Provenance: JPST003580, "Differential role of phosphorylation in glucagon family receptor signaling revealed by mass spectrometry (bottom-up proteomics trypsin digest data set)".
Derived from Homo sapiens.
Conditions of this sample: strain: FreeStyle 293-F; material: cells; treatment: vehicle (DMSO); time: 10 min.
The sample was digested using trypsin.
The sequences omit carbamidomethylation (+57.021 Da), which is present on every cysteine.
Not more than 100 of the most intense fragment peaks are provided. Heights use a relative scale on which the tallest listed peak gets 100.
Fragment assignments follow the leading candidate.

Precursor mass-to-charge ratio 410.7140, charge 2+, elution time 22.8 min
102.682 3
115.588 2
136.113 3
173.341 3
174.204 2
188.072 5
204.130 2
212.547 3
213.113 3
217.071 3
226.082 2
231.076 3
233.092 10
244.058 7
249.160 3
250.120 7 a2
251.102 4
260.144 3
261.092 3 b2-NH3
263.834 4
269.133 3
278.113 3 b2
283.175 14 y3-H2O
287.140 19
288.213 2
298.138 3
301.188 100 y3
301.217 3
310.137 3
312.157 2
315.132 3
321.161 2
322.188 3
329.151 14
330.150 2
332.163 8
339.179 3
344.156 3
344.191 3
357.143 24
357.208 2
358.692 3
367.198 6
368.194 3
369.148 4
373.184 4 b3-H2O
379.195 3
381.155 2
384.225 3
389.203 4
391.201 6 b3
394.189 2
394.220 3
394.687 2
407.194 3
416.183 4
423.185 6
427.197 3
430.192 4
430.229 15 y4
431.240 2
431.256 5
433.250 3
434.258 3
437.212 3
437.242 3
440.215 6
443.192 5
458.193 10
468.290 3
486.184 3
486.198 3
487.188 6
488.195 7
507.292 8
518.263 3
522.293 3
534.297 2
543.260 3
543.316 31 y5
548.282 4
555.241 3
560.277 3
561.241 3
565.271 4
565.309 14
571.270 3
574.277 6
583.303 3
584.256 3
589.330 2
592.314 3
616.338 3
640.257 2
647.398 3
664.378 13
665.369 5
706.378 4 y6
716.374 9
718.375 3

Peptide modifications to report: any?
No reportable modification.

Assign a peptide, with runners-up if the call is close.
NYLEPGK
Conf.: high, 90%
Other contenders: n/a

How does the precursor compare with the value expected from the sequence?
m/z (calc) = 410.7136; error = +0.9 ppm.

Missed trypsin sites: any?
None.

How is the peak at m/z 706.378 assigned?
The peak at m/z 706.378 is the ion y6, which here means the last 6 residues (YLEPGK), charge 1+.

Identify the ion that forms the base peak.
The peak at m/z 301.188 is the ion y3, which here means the last 3 residues (PGK), charge 1+.